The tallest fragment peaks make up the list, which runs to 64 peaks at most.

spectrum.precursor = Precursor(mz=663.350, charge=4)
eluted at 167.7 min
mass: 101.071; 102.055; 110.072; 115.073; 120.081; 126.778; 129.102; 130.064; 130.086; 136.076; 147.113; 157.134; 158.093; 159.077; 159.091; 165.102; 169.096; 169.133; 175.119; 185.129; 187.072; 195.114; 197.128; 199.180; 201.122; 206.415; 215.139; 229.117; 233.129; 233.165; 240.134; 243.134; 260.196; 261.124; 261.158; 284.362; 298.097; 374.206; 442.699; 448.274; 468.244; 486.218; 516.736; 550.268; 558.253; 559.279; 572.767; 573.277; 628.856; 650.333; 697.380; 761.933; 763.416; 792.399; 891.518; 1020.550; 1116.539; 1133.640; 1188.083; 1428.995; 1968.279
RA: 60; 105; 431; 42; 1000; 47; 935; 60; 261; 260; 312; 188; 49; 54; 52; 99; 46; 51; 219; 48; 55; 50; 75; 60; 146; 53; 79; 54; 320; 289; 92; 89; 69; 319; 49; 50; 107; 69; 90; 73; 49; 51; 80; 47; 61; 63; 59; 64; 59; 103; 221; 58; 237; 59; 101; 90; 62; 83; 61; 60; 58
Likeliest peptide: FLHC[+57.0215]TEKDLIPYLEKLSDSTLK - very high, 99%
Monoisotopic mass: 2649.3724 Da
Matched intensity: 73%
Bonds covered: 12 of 21
From protein: U5 small nuclear ribonucleoprotein 200 kDa helicase (SNRNP200, O75643)
Location: 1589-1610
Observed mass: 2649.371 Da
Order not fixed by the main ion series: F1-L2, H3-C4, T5-L9, P11-Y12, S17-D18, S19-T20
Annotated peaks: 102.055: immonium E; 110.072: immonium H; 120.081: immonium F; 129.102: y1-H2O; 130.086: y1-NH3; 136.076: immonium Y; 147.113: y1; 197.128: internal TL-H2O; 201.122: internal LS; 215.139: internal TL; 229.117: internal DL; 233.129: internal PY-CO; 233.165: a2; 243.134: internal LE; 260.196: y2; 261.124: internal PY; 261.158: b2; 298.097: internal HC[+57.0215]; 374.206: internal IPY; 448.274: y4; 558.253: b4; 572.767: b9++; 650.333: y6; 697.380: y12++; 763.416: y7; 891.518: y8; 1020.550: y9; 1133.640: y10

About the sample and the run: Material from Homo sapiens was analysed. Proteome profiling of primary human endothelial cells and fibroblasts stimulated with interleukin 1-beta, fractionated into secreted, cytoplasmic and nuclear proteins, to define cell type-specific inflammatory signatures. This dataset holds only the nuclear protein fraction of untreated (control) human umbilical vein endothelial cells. Proteins were cut into peptides with trypsin. Fragment ions were generated by HCD.